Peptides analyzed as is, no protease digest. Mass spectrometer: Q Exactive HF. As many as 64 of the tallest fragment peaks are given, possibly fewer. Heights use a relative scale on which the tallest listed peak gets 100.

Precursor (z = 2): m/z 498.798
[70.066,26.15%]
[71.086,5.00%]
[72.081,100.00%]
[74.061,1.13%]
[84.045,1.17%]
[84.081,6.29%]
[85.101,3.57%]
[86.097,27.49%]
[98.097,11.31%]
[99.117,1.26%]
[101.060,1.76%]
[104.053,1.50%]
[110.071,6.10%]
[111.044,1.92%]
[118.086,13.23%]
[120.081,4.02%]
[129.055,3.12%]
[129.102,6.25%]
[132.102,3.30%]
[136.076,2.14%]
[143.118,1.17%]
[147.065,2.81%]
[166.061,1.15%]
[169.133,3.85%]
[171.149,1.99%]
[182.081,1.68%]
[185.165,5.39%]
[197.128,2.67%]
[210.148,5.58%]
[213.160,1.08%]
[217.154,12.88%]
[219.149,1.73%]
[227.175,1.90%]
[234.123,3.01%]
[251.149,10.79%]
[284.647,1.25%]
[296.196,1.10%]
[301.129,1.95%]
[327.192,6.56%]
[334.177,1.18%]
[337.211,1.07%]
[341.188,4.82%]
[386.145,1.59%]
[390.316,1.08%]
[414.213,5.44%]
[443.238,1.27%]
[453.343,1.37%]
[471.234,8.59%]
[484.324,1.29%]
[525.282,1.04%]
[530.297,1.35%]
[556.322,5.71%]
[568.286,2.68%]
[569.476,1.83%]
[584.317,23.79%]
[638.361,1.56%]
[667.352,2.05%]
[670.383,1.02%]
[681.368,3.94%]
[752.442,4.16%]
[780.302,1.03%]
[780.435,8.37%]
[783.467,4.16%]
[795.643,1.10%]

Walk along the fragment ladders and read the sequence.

Precursor at m/z 498.798 and 2+, hence neutral mass 995.581 Da.

Reading from the N-terminal end, the b series starts at a proton (1.007):
b2 251.149: +250.142 = a gap, perhaps H + L/I
b3 414.213: +163.064 = Y
b4 471.234: +57.021 = G
b5 584.317: +113.083 = L/I
b6 681.368: +97.051 = P
b7 780.435: +99.067 = V
Subtracting water and the last b ion from MH+: 198.14 = maybe V + V

These singly charged ions give only part of the sequence: [250.142 Da]YGLPV[198.14 Da]. Any L could be I.

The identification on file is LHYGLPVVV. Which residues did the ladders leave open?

Gap 250.142 -> LH (250.143)
Gap 198.14 -> VV (198.137)
The whole peptide comes to 995.580 Da, against 995.581 measured.

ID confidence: near certain, 99%
Explained peaks: imm P 70.066; imm V 72.081; imm L/I 86.097; imm H 110.071; y1+ 118.086; imm Y 136.076; int. PV-CO 169.133; int. PV 197.128; y2+ 217.154; b2+ 251.149; int. PVV 296.196; int. HY 301.129; int. YGL 334.177; b6++ 341.188; b3+ 414.213; a4+ 443.238; b4+ 471.234; a5+ 556.322; b5+ 584.317; b6+ 681.368; a7+ 752.442; b7+ 780.435